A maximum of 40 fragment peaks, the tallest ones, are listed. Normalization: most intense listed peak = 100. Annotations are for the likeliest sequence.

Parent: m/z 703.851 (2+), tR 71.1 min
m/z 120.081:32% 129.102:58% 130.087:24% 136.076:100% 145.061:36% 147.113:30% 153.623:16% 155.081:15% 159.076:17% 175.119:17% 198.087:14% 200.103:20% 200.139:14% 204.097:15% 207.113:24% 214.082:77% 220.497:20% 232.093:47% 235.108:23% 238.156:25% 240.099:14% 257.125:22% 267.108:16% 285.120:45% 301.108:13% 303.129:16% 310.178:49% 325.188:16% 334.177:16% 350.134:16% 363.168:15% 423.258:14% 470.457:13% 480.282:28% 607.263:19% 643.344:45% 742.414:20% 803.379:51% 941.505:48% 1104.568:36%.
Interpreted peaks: [(129.102, "y1-H2O"), (130.087, "y1-NH3"), (136.076, "Y immonium"), (145.061, "b2"), (147.113, "y1"), (159.076, "internal SA"), (200.103, "internal AQ"), (204.097, "a3"), (207.113, "internal AY-CO"), (214.082, "b3-H2O"), (232.093, "b3"), (235.108, "internal AY"), (285.120, "b4-H2O"), (303.129, "b4"), (310.178, "y2"), (334.177, "internal YGL"), (363.168, "internal YAQ"), (423.258, "y3"), (480.282, "y4"), (643.344, "y5"), (742.414, "y6"), (941.505, "y8"), (1104.568, "y9")]
Top hit: SGSAYAQVYGLYK
Probability correct: 0.99
Competing matches: -
Modifications: none | Molecular formula: C65H95N15O20 | Monoisotopic mass: 1405.6878 Da | Neutral mass: 1405.687 Da | Residues the ladder does not order: S1-G2, A6-Q7

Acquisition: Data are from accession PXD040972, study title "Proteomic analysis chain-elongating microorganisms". For digestion, trypsin was used. Instrument: Q Exactive; fragmentation: HCD.